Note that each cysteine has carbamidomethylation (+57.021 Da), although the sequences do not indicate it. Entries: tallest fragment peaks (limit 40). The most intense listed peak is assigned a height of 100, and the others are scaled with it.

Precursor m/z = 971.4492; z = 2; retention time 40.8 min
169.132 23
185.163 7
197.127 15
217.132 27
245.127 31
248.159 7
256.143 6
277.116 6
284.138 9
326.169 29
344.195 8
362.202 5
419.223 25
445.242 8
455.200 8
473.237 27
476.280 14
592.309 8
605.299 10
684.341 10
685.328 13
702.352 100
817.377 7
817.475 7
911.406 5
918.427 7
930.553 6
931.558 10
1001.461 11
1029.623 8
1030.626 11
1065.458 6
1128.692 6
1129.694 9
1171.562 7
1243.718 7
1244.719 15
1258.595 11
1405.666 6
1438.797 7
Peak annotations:
y2 +TK	248.16
y3 +N	362.20
y4 +G	419.22
y5 +W	605.30
y6 +P	702.35
y7 +D	817.38
y8 +T	918.43
y9 +M(ox)	1065.46
b2 +FP	245.13
b3 +V	344.20
b4 +E	473.24
y6-H2O	684.34
y6-NH3	685.33
y9-CH4SO	1001.46
y11-CH4SO	1171.56
y12-CH4SO	1258.60
y13-CH4SO	1405.67
a2	217.13
a4	445.24
internal PV-CO	169.13
internal PV	197.13
internal PW-CO	256.14
internal EF	277.12
internal PW	284.14
internal PVE	326.17
internal PWGN	455.20
Peptide call: FPVEFSGIM(ox)TDPWGNTK
Assignment confidence: 0.99
PTMs: oxidation on M9
Elemental formula: C89H128N20O27S
Mass error: -7.2 ppm
Matched intensity: 78%
Bonds covered: 11 of 16
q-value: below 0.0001
Order not shown by the fragments: F1-P2, F5-I8, T16-K17
Looks chimeric with: LVECGHDVVILLDSITR [z=2] - y4 476.28, y7 817.48, y8 930.55, y9 1029.62, y10 1128.69, y11 1243.72

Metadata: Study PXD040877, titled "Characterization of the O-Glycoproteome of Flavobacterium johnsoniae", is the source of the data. Organism: Flavobacterium johnsoniae UW101. The sample: strain: UW101; material: soluble fraction; extract: SDS-PAGE gel bands, trypsin digest. Digest: trypsin. The experiment used Orbitrap Fusion Lumos as its mass spectrometer.